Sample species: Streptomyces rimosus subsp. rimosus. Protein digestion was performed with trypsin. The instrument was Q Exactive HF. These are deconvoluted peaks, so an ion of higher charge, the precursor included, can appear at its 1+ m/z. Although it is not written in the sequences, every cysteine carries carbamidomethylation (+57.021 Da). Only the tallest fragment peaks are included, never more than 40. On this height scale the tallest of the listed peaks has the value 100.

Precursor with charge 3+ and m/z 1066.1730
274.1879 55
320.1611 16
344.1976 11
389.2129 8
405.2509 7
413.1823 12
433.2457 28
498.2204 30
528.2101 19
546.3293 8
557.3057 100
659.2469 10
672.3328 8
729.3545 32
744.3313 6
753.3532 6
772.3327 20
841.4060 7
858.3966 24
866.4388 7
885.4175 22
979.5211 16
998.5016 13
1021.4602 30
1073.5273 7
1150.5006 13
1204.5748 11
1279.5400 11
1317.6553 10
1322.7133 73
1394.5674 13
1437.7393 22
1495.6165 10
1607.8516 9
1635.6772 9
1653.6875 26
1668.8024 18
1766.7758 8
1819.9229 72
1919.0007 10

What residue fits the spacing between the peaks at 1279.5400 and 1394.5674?
Observed 115.0274, residue mass 115.0269, matched to aspartate (D).

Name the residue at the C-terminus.
Arginine, symbol R.

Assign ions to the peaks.
274.1879 → y2 +VR
389.2129 → y3 +D
557.3057 → y5 +PA
672.3328 → y6 +D
729.3545 → y7 +G
858.3966 → y8 +E
1021.4602 → y9 +Y
1150.5006 → y10 +E
1279.5400 → y11 +E
1394.5674 → y12 +D
1495.6165 → y13 +T
1653.6875 → y15 +GT
1766.7758 → y16 +L
433.2457 → b4
546.3293 → b5 +L
1073.5273 → b9
1204.5748 → b10 +M
1317.6553 → b11 +L
1635.6772 → y15-H2O
344.1976 → b3-H2O
405.2509 → a4
320.1611 → int(TFA)
413.1823 → int(PWE)
528.2101 → int(PWED)
659.2469 → int(PWEDM)
772.3327 → int(PWEDML)

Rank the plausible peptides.
ITFALPWEDMLLLGTTDEEYEGDPADVR
Conf.: confident, 99%
Alternative assignments: none in contention

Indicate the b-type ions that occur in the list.
b4, b5, b9, b10 and b11.

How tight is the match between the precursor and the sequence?
The theoretical m/z is 1066.1725, which gives an error of +0.4 ppm.